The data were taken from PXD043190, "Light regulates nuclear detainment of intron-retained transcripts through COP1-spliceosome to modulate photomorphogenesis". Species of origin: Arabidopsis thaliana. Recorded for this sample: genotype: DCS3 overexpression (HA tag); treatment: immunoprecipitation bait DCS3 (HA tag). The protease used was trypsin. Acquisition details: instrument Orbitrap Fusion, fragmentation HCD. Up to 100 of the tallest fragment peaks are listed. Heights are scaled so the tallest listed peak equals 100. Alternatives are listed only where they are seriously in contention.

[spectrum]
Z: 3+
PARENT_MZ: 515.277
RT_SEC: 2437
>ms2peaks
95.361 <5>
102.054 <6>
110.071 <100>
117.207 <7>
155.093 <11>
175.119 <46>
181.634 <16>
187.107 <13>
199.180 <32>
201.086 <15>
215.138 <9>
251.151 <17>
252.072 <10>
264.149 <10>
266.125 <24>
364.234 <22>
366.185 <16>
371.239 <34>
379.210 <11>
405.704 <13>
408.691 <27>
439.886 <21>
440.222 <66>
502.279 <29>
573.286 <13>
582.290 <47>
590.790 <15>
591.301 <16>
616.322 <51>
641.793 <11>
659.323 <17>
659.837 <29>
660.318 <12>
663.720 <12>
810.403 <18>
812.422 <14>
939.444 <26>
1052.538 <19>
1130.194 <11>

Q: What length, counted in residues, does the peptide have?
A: Residues: 13.

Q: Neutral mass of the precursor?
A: Taking the proton mass 1.00728 off the m/z and then multiplying by 3 gives 1542.809 Da.

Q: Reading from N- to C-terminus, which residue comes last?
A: Arginine (R)

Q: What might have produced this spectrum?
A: LLHQLEGHNMPVR (very strong)

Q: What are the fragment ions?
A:
* 175.119 = y1
* 371.239 = y3
* 502.279 = y4
* 616.322 = y5
* 810.403 = y7
* 405.704 = y7^2
* 939.444 = y8
* 659.323 = y11^2
* 439.886 = y11^3
* 364.234 = b3
* 582.290 = y10-NH3^2
* 199.180 = a2
* 251.151 = internal LH
* 266.125 = internal HQ
* 379.210 = internal LHQ
* 102.054 = imm. E
* 110.071 = imm. H